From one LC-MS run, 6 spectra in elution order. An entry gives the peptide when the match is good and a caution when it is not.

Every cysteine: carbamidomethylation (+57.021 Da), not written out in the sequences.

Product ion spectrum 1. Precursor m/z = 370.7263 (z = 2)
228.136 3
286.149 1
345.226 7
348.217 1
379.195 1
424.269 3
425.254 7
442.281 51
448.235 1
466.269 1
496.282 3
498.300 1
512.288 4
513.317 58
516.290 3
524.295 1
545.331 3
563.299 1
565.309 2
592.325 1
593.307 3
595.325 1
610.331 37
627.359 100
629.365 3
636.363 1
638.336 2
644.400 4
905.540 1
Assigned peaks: 345.226 (y3+ +IGR); 442.281 (y4+ +P); 513.317 (y5+ +A); 627.359 (y6+ +N); 228.136 (b2+ +IN); 424.269 (y4-H2O+); 425.254 (y4-NH3+); 496.282 (y5-NH3+); 610.331 (y6-NH3+); 379.195 (b4-NH3+)
Sequence: INAPIGR
Confidence: good
Mass error: +5.4 ppm
Matched intensity: 88%
Measured neutral mass: 739.438 Da

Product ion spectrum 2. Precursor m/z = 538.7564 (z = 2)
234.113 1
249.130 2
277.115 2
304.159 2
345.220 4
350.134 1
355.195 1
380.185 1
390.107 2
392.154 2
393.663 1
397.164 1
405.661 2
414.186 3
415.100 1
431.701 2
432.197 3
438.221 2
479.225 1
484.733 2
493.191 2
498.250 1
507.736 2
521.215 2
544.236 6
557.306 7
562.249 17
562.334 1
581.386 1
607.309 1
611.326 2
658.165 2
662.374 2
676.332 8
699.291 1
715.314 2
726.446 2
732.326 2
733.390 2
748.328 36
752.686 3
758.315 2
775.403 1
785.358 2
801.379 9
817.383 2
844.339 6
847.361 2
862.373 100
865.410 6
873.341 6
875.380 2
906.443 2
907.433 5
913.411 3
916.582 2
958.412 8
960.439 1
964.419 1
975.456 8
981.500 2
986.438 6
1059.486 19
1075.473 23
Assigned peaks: 304.159 (y2+ +RE); 562.249 (y4+ +EE); 748.328 (y5+ +W); 862.373 (y6+ +N); 975.456 (y7+ +L); 544.236 (y4-H2O+); 479.225 (y7-H2O++)
Sequence: TLNWEERE
Confidence: good
Mass error: +4.5 ppm
Matched intensity: 48%
Measured neutral mass: 1075.498 Da

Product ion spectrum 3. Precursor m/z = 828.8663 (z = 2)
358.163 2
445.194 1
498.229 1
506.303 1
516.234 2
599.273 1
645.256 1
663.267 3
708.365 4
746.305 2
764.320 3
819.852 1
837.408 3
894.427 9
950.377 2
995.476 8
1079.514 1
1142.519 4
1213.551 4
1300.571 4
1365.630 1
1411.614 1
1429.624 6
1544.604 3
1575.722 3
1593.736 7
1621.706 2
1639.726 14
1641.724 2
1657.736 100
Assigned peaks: none made
Sequence: unidentified
Measured neutral mass: 1655.718 Da
Part of the spectrum fits: LDESAM(+15.99)TGESDLM(+15.99)VK (2+, m/z 829.37): 358.163 (b3+); 445.194 (b4+); 506.303 (y4+); 516.234 (b5+); 663.267 (b6+); 837.408 (y7+); 894.427 (y8+); 950.377 (b9+); 995.476 (y9+); 1213.551 (y11+); 1300.571 (y12+); 1429.624 (y13+)

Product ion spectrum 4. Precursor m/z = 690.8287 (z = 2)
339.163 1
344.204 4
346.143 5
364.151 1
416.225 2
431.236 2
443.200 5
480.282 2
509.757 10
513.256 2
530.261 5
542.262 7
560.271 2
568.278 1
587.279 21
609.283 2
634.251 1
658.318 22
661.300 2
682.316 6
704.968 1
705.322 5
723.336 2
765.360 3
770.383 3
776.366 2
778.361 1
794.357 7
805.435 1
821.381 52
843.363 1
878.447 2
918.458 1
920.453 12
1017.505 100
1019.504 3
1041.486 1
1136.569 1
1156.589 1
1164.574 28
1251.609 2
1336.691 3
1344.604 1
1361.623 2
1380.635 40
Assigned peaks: none made
Sequence: not identified
Measured neutral mass: 1379.643 Da

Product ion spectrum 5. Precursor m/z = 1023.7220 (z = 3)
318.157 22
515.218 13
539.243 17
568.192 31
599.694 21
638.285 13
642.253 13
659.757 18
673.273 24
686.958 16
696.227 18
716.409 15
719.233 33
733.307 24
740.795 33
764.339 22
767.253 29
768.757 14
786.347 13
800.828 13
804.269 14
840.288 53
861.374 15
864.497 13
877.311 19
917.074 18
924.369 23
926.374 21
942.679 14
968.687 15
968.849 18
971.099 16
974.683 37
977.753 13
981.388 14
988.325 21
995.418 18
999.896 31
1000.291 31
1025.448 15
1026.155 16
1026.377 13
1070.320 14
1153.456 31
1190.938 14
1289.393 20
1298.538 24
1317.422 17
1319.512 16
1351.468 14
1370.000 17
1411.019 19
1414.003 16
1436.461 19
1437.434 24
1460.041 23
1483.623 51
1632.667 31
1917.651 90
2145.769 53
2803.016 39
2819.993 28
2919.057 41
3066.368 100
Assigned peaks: 764.339 (y7+); 924.369 (y8+ +C); 995.418 (y9+ +A); 840.288 (b7+); 1289.393 (b10+ +CEC); 1436.461 (b11+ +F); 2145.769 (b18+); 1298.538 (y12-H2O+); 2819.993 (b24-H2O+); 2919.057 (b25-H2O+)
Sequence: CNYESGECECFPGYYGTACDSQTTVN
Confidence: good
Mass error: +7.7 ppm
Matched intensity: 19%
Measured neutral mass: 3068.144 Da

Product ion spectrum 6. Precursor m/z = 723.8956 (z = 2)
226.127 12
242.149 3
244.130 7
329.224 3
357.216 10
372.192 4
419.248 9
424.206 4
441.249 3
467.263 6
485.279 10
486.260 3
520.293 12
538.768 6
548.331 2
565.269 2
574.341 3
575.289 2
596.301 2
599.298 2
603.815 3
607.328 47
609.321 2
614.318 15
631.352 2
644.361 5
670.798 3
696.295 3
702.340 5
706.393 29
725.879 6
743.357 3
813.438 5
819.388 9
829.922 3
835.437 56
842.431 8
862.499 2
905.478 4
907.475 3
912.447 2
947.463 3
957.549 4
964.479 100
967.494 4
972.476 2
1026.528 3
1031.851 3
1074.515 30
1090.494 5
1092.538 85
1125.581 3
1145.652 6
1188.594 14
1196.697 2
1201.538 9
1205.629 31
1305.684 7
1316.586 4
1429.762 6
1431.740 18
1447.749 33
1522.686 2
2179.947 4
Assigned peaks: none made
Sequence: unassigned
Measured neutral mass: 1445.777 Da
Part of the spectrum fits: GSVIQEEVSTIMR (2+, m/z 724.88): 244.130 (b3+); 357.216 (b4+); 520.293 (y4+); 614.318 (b6+); 706.393 (y6+); 743.357 (b7+); 835.437 (y7+); 842.431 (b8+); 964.479 (y8+); 1092.538 (y9+)

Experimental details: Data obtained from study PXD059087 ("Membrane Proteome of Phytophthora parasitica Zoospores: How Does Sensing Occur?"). Sample organism: Phytophthora nicotianae. Sample details: material: zoospore flagella membrane fraction; time: zoospore stage; medium: V8 liquid medium, then 2% water agar for 7 days, zoospores released in water; extract: membrane-enriched (Mem-PER), SDS-PAGE gel band in-gel tryptic digest. Proteins were proteolysed with trypsin. Measured on timsTOF Pro.